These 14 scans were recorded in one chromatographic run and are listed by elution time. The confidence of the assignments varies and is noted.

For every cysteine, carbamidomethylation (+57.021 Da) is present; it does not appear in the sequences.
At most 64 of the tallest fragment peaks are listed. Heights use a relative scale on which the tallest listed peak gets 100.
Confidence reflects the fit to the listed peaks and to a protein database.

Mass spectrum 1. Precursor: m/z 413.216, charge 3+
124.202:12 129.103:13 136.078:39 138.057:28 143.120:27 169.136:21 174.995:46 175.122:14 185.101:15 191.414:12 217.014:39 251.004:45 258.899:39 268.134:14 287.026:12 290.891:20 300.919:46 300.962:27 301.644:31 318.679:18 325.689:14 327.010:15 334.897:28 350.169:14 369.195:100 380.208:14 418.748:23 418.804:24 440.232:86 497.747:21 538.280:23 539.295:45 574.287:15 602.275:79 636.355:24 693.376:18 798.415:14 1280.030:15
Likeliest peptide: RPGSM[Oxidation]GPVAPN[Ammonia-loss]R (medium)
Peak annotations:
369.20 y3
440.23 y4
602.28 b6
539.30 y5
301.64 b6++
636.36 y6
538.28 b6-CH4SO
693.38 y7
318.68 y6++
574.29 a6
185.10 y3++
350.17 b7++
175.12 y1
798.42 b8
380.21 b4-H2O

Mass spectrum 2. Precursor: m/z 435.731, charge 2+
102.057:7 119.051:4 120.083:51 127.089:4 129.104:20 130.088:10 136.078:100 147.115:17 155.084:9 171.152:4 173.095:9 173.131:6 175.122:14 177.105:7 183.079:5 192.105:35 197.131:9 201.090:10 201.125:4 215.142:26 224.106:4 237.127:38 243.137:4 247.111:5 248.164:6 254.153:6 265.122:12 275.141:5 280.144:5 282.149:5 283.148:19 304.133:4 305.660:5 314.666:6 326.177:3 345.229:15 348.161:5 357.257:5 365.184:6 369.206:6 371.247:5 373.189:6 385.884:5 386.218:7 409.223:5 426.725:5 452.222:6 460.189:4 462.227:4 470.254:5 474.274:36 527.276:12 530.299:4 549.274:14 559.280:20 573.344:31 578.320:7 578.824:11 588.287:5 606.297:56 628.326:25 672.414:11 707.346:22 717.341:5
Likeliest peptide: EITGTGHR (fairly high)
Stretches of unproven order: E1-I2
Peak annotations:
215.14 a2
628.33 y6
559.28 b6
175.12 y1
527.28 y5
102.06 a1
369.21 y3
314.67 y6++
305.66 y6-H2O++
470.25 y4
426.73 prec-H2O++
243.14 b2
326.18 b3-H2O

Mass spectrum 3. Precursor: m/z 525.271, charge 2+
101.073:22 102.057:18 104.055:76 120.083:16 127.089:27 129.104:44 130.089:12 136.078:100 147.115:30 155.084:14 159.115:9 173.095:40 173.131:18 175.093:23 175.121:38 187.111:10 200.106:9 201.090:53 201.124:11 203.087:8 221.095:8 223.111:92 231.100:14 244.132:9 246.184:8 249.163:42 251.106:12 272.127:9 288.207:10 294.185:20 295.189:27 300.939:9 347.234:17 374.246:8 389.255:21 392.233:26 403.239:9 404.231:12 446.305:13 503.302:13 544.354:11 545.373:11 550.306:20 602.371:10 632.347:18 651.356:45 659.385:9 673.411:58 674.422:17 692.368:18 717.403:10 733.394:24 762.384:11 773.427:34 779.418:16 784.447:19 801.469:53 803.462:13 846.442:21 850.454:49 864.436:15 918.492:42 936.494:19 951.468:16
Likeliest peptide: MN[Deamidated]EEVVTVK (fairly high)
Stretches of unproven order: none
Peak annotations:
104.06 immonium M
129.10 y1-H2O
918.49 y8
147.12 y1
102.06 immonium E
347.23 y3
674.42 y6
803.46 y7
446.31 y4
130.09 y1-NH3
545.37 y5
246.18 y2

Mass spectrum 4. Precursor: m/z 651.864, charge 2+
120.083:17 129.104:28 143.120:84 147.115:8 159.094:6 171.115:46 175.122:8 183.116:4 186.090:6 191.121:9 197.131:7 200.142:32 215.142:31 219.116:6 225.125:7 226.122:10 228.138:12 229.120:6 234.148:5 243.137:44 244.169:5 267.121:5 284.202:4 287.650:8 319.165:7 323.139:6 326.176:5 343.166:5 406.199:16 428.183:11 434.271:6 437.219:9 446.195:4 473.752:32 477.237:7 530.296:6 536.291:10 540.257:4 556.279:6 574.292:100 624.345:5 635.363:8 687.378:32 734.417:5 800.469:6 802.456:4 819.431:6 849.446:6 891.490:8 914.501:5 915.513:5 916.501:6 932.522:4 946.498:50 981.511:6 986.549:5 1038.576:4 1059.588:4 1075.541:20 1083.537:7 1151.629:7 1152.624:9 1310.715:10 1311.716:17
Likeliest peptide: ELLPDNSVSISK via the M+1 peak (high)
Stretches of unproven order: E1-L2, N6-V8, S9-I10
Peak annotations:
946.50 y9
243.14 b2
473.75 y9++
215.14 a2
129.10 y1-H2O
147.12 y1
225.13 b2-H2O
434.27 y4
849.45 y8
530.30 y10++
734.42 y7
326.18 int LPD
234.15 y2
1059.59 y10

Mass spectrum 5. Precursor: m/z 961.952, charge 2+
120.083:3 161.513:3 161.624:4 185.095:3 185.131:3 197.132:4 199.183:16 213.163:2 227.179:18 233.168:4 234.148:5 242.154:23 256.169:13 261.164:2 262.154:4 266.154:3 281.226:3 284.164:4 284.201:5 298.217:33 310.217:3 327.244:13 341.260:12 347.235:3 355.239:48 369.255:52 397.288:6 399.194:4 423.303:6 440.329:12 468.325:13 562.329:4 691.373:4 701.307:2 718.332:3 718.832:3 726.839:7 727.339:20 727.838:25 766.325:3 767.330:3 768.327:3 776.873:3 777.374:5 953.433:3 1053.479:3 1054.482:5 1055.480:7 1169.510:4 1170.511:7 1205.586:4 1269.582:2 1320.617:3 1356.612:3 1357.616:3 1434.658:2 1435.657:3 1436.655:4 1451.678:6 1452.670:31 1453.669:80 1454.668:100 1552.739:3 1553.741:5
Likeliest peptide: LFNNNN[Deamidated]GNDDIESQLSK (fairly high)
Stretches of unproven order: L1-F2, G7-I11, S13-Q14, S16-K17
Peak annotations:
234.15 y2
562.33 y5
233.17 a2
691.37 y6
1205.59 y11
1436.66 y13 iso2
953.43 prec-NH3++
347.24 y3
1320.62 y12
1435.66 y13 iso1
120.08 immonium F
718.33 b6
1434.66 y13
701.31 b6-NH3
261.16 b2

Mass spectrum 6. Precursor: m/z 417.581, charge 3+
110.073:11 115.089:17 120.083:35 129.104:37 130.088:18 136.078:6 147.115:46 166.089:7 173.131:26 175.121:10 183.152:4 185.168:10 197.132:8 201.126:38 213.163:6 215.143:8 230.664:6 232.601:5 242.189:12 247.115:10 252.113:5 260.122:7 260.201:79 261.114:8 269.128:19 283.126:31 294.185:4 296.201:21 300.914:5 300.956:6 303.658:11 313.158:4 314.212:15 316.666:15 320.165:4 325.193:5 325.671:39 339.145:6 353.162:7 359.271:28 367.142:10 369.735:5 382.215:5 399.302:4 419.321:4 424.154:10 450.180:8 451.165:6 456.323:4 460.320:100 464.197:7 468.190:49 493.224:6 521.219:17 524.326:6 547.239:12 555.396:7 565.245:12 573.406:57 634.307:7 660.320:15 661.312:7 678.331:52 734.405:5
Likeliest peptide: N[Deamidated]NHTPLITVLK (medium); else NN[Deamidated]HTPLITVLK (very low)
Peak annotations, assuming the first:
460.32 y4
260.20 y2
573.41 y5
678.33 b6
468.19 b4
147.12 y1
201.13 int TV
129.10 y1-H2O
283.13 b5++
359.27 y3
173.13 int TV-CO
296.20 int ITV-H2O
130.09 y1-NH3
660.32 b6-H2O
314.21 int ITV
547.24 b5-H2O
565.25 b5
242.19 y2-H2O
110.07 immonium H
367.14 b3
185.17 int VL-CO
215.14 int IT
197.13 int IT-H2O
450.18 b4-H2O
353.16 int NHT
555.40 y5-H2O
451.17 b4-NH3
230.66 y4++
213.16 int VL
339.15 a3
252.11 int NH

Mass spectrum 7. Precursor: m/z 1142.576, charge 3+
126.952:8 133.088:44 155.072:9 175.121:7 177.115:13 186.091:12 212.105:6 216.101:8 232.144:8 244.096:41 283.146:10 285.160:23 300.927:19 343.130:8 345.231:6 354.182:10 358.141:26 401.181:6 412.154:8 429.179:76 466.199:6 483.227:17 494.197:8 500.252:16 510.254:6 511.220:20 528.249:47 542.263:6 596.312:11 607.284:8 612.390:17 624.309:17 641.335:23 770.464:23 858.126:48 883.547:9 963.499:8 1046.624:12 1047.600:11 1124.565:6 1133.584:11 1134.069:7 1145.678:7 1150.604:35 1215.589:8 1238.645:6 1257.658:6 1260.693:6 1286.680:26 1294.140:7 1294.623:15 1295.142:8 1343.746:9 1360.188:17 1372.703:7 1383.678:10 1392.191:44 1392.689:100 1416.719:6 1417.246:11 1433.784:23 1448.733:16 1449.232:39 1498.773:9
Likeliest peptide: NENAVLPVSAYM[Oxidation]DGSHYGIEDVYLGTPAVIGR via the M+2 peak (fairly high)
Stretches of unproven order: N1-E2, P7-V8, S9-D21, G25-T26, P27-V29
Peak annotations:
1392.69 y26++ iso1
429.18 b4
528.25 b5
1392.19 y26++
244.10 b2
1449.23 y27++ iso1
358.14 b3
641.34 b6
285.16 int NAV
770.46 y8
511.22 b5-NH3
612.39 y6
624.31 b6-NH3
1360.19 y26-CH4SO++
500.25 a5
1448.73 y27++
1046.62 y10
1383.68 y26-NH3++
883.55 y9
232.14 y2
412.15 b4-NH3
216.10 a2
1145.68 y11
1294.14 y24++
175.12 y1
345.23 y3
1124.57 y21-H2O++
401.18 a4

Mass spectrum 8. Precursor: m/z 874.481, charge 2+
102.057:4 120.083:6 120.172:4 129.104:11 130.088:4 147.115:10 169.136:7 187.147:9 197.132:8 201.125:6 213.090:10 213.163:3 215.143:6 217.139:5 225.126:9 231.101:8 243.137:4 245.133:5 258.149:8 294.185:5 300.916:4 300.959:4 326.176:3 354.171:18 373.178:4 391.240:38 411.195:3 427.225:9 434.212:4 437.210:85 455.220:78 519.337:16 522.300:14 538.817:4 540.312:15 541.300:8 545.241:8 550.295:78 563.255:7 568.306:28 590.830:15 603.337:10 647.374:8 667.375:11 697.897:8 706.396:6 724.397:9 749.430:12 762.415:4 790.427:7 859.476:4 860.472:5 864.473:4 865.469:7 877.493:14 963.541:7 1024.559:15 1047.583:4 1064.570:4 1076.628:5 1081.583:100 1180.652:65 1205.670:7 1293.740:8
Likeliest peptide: [Glu->pyro-Glu]-ELETIVGFQTEKPFK (medium)
Peak annotations:
1081.58 y9
437.21 b4-H2O
550.30 b5-H2O
455.22 b4
1180.65 y10
391.24 y3
568.31 b5
354.17 b3
519.34 y4
590.83 y10++
540.31 a5
1024.56 y8
877.49 y7
749.43 y6
667.38 b6
129.10 y1-H2O
213.09 int ET-H2O
147.12 y1
225.13 b2
724.40 b7
427.23 a4
187.15 int TI-CO
541.30 y9++
697.90 y12++
231.10 int ET
197.13 a2
647.37 y11++
258.15 int EK
1293.74 y11
865.47 prec-H2O++
215.14 int TI
120.08 immonium F
860.47 y7-NH3
217.14 int PF-CO
245.13 int PF
294.19 y2
102.06 immonium E
434.21 int GFQT
243.14 int LE
130.09 y1-NH3
762.42 y13++
859.48 y7-H2O
326.18 a3
213.16 int IV

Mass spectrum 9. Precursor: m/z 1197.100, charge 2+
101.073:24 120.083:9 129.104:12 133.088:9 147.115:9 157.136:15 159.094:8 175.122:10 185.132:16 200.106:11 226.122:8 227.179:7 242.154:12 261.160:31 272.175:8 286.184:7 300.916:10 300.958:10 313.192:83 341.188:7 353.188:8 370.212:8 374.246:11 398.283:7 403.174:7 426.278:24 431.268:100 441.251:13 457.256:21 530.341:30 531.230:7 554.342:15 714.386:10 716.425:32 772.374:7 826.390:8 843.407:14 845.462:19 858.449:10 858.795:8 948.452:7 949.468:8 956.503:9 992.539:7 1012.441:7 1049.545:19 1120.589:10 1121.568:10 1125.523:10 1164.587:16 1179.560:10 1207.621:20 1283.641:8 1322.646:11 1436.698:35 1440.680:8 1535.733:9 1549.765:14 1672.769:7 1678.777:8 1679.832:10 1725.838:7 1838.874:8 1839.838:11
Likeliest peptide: IAQLQCEINDSAGFEWVGLNK via the M+1 peak (high)
Stretches of unproven order: I1-A2, C6-E7
Peak annotations:
431.27 y4
313.19 b3
1436.70 y13
716.43 y6
261.16 y2
530.34 y5
101.07 immonium Q
426.28 b4
1207.62 y11
1049.55 y9
845.46 y7
185.13 b2
554.34 b5
157.14 a2
1549.77 y14
843.41 b7
441.25 int AQLQ
242.15 int QL
129.10 y1-H2O
200.11 int AQ
1322.65 y12
374.25 y3
1120.59 y10
147.12 y1
120.08 immonium F
956.50 b8
370.21 int QLQ
1838.87 y16
826.39 b7-NH3
159.09 immonium W
398.28 a4
531.23 int LQCE
992.54 y8
403.17 int CEI

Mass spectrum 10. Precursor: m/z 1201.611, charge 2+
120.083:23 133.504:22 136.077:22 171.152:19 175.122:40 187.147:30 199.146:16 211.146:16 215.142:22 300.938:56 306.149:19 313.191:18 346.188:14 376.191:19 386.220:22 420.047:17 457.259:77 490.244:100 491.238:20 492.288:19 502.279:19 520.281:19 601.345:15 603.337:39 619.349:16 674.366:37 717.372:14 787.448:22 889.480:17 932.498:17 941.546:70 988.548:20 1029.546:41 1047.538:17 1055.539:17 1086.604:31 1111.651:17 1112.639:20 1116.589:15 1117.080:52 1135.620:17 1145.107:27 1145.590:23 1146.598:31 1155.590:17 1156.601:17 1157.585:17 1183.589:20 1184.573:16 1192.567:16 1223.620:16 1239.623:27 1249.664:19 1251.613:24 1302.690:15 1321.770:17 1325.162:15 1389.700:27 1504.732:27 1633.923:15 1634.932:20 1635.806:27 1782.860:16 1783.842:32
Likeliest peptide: LTTGFVFMDSTN[Deamidated]GEILAIGSGNR via the M+1 peak (fairly high)
Stretches of unproven order: L1-T2, T3-F5, T11-N12, G13-I15, G19-S20, G21-N22
Peak annotations:
490.24 y5
175.12 y1
603.34 y6
674.37 y7
1086.60 y11
187.15 a2
1389.70 y14
1635.81 y16
1504.73 y15
120.08 immonium F
787.45 y8
215.14 b2
502.28 b5-H2O
520.28 b5
306.15 int TGF
492.29 a5
619.35 b6
1782.86 y17
601.35 b6-H2O
1302.69 y13
346.19 y3

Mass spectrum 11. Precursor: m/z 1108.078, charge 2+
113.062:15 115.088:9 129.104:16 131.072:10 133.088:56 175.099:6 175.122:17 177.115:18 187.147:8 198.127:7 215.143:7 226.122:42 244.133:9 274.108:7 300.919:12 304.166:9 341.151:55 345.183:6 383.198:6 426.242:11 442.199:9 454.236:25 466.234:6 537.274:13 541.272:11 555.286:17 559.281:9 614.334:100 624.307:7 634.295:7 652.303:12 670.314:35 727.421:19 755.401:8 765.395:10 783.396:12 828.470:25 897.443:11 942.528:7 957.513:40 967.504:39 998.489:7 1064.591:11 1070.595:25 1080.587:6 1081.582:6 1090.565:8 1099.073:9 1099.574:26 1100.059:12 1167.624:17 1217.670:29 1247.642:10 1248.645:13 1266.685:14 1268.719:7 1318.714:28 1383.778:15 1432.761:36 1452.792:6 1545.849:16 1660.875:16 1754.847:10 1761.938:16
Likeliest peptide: PQDLTDLNTFIETLPNVER (high)
Stretches of unproven order: P1-Q2, P15-V17
Peak annotations:
614.33 y5
341.15 b3
226.12 b2
957.51 y8
1432.76 y12
670.31 b6
1217.67 y10
1318.71 y11
1099.57 prec-NH3++
454.24 b4
828.47 y7
1070.60 y9
727.42 y6
555.29 b5
175.12 y1
1660.88 y14
1761.94 y15
1545.85 y13
537.27 b5-H2O
652.30 b6-H2O
783.40 b7
426.24 a4
897.44 b8
765.40 b7-H2O
1099.07 prec-H2O++
304.17 y2
187.15 int LT-CO
755.40 a7
998.49 b9
198.13 a2
215.14 int LT

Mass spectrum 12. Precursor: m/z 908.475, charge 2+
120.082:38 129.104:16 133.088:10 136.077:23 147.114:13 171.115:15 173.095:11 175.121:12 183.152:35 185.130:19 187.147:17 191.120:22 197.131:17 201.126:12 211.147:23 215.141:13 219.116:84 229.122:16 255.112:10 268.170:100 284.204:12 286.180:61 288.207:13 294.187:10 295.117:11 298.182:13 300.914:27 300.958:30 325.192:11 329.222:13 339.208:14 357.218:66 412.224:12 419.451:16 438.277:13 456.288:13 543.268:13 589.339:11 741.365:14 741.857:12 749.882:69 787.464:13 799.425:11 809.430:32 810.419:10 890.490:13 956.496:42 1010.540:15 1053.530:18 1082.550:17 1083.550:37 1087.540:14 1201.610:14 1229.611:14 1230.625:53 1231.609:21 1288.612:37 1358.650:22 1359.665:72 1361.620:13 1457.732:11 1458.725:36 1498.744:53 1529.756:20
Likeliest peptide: no confident match

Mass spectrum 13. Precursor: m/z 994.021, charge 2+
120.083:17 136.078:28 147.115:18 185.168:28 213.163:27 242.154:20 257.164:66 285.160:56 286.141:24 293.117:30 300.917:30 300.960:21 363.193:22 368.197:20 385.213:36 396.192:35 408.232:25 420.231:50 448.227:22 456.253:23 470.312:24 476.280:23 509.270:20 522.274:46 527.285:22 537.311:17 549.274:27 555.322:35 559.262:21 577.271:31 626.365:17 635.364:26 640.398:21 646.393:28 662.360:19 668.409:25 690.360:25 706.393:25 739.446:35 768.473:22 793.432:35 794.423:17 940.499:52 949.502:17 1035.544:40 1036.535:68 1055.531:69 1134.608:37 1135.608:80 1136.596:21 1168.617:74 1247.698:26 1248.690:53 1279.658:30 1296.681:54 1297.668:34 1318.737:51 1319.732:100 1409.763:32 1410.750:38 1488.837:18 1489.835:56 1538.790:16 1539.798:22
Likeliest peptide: GGGLYELQLDFSALNNFK via the M+1 peak (high)
Stretches of unproven order: G1-L4, N16-F17
Peak annotations:
1168.62 y10
1055.53 y9
257.16 a4
285.16 b4
1296.68 y11
940.50 y8
420.23 a5
522.27 y4
793.43 y7
1409.76 y12
577.27 b6
1279.66 y11-NH3
136.08 immonium Y
549.27 a6
635.36 y5
690.36 b7
408.23 y3
706.39 y6
448.23 b5
1539.80 y13 iso1
559.26 b6-H2O
662.36 a7
147.12 y1
120.08 immonium F
1538.79 y13

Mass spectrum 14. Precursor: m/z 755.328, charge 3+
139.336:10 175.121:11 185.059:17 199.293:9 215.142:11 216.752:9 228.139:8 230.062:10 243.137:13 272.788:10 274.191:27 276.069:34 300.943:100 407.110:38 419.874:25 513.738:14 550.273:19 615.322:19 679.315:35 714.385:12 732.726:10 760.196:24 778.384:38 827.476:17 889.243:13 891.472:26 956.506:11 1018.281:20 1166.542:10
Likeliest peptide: CDMVDDEELLELVEM[Oxidation]EVR + an aluminium ion in place of three protons (+23.958 Da) (site open) (fairly high)
Peak annotations:
778.38 y6
407.11 b3
679.32 y5
276.07 b2
274.19 y2
891.47 y7
760.20 b6
1018.28 b8
550.27 y4
615.32 y5-CH4SO
827.48 y7-CH4SO
889.24 b7
243.14 int EL
714.39 y6-CH4SO
215.14 int EL-CO
175.12 y1

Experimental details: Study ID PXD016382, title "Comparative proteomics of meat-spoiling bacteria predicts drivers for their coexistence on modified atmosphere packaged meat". Experimental condition: material: bacterial cells; medium: meat simulation medium; time: exponential growth phase. Digest: trypsin. The peptide ions were fragmented by HCD; the mass spectrometer was Q Exactive HF-X.